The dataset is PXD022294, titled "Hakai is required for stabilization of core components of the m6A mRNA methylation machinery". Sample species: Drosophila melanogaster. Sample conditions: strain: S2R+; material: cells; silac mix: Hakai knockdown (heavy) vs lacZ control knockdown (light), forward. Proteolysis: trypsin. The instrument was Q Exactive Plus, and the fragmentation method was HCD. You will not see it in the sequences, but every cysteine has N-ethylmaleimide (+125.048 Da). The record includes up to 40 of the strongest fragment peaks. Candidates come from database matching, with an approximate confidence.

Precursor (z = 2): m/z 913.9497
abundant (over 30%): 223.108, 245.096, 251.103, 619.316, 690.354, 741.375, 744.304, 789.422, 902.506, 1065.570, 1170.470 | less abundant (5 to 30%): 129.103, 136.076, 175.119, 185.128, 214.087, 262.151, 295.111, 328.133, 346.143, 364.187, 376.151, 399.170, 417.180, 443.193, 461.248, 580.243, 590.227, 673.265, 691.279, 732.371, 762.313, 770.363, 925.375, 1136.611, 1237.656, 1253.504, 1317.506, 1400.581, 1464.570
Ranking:
#1 (pyro)-QSFPM(ox)TAYIVAGTQASR: 90%
PTMs: cyclisation to pyroglutamate on the N-terminus and oxidation on M5 | Formula: C80H123N21O26S | Calculated monoisotopic mass: 1825.8669 Da | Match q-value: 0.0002 | Protein: Glutamate-rich WD repeat-containing protein 1 (l(2)09851, Q8SYL1) | Taxon: Drosophila melanogaster | Precursor neutral mass: 1825.885 Da | Residues whose order the peaks leave open: Q1-F3, G12-T13, Q14-A15
Peak identities: 136.076: imm(Y), 175.119: y1, 245.096: internal PM(ox), 262.151: y2, 328.133: b3-18, 346.143: b3, 417.180: internal PM(ox)TA, 443.193: b4, 461.248: y4, 580.243: internal PM(ox)TAY, 590.227: b5, 619.316: y6, 673.265: b6-18, 690.354: y7, 691.279: b6, 732.371: y14-18^2, 741.375: y14^2, 744.304: b7-18, 762.313: b7, 789.422: y8, 902.506: y9, 925.375: b8, 1065.570: y10, 1136.611: y11, 1237.656: y12